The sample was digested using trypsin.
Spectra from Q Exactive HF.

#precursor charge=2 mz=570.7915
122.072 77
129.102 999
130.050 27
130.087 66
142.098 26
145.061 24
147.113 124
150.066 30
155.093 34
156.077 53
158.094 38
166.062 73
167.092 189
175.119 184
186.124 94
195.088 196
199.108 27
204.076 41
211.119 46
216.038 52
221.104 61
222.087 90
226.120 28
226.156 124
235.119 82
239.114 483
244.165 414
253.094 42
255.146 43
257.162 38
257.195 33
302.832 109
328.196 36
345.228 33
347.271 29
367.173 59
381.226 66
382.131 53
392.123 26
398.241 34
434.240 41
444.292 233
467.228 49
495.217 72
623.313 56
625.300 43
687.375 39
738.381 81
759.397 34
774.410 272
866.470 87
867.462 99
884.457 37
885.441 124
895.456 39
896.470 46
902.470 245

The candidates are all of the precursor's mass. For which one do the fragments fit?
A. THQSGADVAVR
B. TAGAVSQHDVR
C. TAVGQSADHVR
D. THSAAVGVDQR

(A)

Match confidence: 0.99
Peak annotations: y1-17 at 158.094 | y1 at 175.119 | a2 at 211.119 | b2-18 at 221.104 | b2 at 239.114 | y2-17 at 257.162 | y3-17 at 328.196 | y3 at 345.228 | b3 at 367.173 | y4 at 444.292 | y7 at 687.375 | y8 at 774.410 | y9-18 at 884.457 | y9-17 at 885.441 | y9 at 902.470